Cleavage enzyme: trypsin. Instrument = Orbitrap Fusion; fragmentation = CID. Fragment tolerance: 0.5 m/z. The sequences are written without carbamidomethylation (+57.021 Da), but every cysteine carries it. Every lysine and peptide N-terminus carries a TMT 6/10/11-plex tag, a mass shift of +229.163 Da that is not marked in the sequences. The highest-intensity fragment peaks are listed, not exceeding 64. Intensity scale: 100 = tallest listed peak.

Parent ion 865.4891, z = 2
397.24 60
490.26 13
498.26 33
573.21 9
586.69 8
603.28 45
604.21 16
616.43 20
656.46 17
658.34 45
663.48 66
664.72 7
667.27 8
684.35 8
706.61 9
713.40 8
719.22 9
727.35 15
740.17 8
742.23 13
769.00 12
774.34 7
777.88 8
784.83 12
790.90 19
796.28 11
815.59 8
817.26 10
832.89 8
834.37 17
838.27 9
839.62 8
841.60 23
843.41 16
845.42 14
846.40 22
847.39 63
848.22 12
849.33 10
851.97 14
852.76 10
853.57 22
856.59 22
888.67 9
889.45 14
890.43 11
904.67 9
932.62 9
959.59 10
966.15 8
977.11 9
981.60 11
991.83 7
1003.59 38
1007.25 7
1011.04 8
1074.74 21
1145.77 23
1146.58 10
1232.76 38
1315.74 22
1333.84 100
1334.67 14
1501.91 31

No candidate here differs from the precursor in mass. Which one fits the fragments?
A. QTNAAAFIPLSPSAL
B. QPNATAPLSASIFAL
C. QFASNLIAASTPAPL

Choose C, QFASNLIAASTPAPL. In terms of matched b and y ions, the counts are 2 for A, 0 for B and 13 for C.

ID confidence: almost certain
Peak labels: y4 (397.24), y5 (498.26), y7 (656.46), b4 (663.48), y8 (727.35), precursor-H2O++ (856.59), b7 (1003.59), b8 (1074.74), b9 (1145.77), b9 isotope (1146.58), b10 (1232.76), b11-H2O (1315.74), b11 (1333.84), b11 isotope (1334.67), b13 (1501.91)